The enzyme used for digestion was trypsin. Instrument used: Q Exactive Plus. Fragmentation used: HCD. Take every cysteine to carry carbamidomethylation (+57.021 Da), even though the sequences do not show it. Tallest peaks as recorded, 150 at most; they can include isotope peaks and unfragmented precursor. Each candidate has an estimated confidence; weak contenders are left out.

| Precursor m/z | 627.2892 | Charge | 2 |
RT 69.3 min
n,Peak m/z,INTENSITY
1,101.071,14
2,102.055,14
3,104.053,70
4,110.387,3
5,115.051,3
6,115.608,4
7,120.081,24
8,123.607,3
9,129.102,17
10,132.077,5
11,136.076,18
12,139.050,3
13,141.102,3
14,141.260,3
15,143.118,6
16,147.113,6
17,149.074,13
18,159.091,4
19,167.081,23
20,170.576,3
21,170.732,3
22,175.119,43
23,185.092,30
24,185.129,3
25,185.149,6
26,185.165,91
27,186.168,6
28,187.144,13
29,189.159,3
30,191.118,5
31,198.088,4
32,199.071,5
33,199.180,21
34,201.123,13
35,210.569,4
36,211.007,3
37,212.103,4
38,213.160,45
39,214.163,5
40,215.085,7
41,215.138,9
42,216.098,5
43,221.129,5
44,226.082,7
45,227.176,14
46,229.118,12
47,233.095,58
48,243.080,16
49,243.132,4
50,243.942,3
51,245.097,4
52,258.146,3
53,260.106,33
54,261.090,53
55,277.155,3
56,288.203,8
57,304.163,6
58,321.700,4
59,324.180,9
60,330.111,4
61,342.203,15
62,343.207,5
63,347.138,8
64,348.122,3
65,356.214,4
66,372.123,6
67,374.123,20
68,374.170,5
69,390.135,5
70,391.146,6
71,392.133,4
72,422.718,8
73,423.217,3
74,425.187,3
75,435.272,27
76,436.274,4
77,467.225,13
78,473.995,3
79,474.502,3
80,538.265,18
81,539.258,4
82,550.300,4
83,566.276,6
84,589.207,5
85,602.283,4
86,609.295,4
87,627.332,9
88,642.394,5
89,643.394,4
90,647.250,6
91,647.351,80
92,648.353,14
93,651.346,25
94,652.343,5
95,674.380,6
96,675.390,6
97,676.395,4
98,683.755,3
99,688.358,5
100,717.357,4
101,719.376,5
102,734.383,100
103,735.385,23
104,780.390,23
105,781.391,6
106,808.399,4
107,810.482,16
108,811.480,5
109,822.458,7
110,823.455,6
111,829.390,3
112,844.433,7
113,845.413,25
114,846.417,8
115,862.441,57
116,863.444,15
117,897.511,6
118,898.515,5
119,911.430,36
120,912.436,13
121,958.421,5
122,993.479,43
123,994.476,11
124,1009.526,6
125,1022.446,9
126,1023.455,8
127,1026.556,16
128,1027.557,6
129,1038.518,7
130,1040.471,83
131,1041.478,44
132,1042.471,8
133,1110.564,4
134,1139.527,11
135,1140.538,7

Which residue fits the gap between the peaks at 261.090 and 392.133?
Subtraction gives 131.043, which matches the residue mass of methionine (M) (131.040).

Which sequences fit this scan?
{"EMMQSPDFIR": "99%"}

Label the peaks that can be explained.
101.071 (imm(Q)), 102.055 (a1), 104.053 (imm(M)), 120.081 (imm(F)), 167.081 (int SP-H2O), 175.119 (y1), 185.092 (int SP), 198.088 (int QS-H2O), 216.098 (int QS), 233.095 (a2), 243.080 (b2-H2O), 260.106 (int MQ), 261.090 (b2), 288.203 (y2), 324.180 (y5^2), 347.138 (int MQS), 374.123 (b3-H2O), 391.146 (int MMQ), 392.133 (b3), 422.718 (y7-H2O^2), 423.217 (y7-H2O^2 M+1), 435.272 (y3), 436.274 (y3 M+1), 550.300 (y4), 589.207 (b5-H2O), 647.351 (y5), 648.353 (y5 M+1), 717.357 (y6-NH3), 734.383 (y6), 735.385 (y6 M+1), 844.433 (y7-H2O), 845.413 (y7-NH3), 846.417 (y7-NH3 M+1), 862.441 (y7), 863.444 (y7 M+1), 993.479 (y8), 994.476 (y8 M+1)

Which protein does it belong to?
Uncharacterized protein (AXG93_638s1360, A0A176W543), residues 486 to 495 (not unique: other genes encoding it, 1).

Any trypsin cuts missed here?
There are none.